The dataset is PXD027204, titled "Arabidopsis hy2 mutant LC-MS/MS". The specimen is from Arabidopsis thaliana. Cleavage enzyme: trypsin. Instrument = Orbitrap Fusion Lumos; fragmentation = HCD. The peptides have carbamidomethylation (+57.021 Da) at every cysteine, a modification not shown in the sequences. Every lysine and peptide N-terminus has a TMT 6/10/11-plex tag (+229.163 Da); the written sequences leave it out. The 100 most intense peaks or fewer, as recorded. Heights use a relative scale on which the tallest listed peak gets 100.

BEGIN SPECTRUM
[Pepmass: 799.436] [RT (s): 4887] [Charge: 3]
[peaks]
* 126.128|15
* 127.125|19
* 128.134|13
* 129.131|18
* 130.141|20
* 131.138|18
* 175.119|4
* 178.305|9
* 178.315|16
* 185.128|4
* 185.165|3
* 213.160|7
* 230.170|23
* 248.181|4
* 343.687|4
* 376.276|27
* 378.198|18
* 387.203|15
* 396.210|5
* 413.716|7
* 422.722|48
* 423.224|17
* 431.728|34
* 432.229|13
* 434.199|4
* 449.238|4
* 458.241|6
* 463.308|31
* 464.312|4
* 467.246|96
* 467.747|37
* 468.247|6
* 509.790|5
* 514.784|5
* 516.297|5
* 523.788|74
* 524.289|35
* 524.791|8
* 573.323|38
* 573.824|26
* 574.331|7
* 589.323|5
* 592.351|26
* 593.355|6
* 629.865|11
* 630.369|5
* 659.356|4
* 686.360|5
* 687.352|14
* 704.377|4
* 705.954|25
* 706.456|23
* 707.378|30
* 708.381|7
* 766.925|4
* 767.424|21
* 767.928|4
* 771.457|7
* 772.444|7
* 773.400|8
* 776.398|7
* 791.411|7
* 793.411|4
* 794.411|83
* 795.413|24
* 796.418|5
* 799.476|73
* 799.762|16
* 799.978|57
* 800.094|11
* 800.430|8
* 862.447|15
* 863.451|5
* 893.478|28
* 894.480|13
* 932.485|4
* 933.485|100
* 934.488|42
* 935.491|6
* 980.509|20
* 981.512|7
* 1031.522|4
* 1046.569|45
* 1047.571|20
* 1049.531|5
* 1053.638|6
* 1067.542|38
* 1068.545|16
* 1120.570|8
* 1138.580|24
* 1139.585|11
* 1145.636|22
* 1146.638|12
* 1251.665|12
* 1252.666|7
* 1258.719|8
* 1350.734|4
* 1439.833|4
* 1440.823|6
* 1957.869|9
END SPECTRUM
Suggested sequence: ASQSTSAAIVLASSVSDESK (prob. 99%)
Matched intensity: 51%
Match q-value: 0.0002
Residues whose order the peaks leave open: A1-Q3, S4-T5
Explained peaks:
126.128 reporter
127.125 reporter
128.134 reporter
129.131 reporter
130.141 reporter
131.138 reporter
185.128 internal AI
185.165 internal IV-CO
213.160 internal IV
230.170 whole tag
376.276 y1
463.308 y2
464.312 y2 M+1
516.297 b3
592.351 y3
593.355 y3 M+1
687.352 b5-NH3
704.377 b5
707.378 y4
708.381 y4 M+1
773.400 b6-H2O
776.398 y5-H2O
791.411 b6
794.411 y5
795.413 y5 M+1
796.418 y5 M+2
862.447 b7
863.451 b7 M+1
893.478 y6
894.480 y6 M+1
932.485 y17-NH3 2+
933.485 b8
934.488 b8 M+1
935.491 b8 M+2
980.509 y7
981.512 y7 M+1
1046.569 b9
1047.571 b9 M+1
1049.531 y8-H2O
1067.542 y8
1068.545 y8 M+1
1120.570 y9-H2O
1138.580 y9
1139.585 y9 M+1
1145.636 b10
1146.638 b10 M+1
1251.665 y10
1252.666 y10 M+1
1258.719 b11
1350.734 y11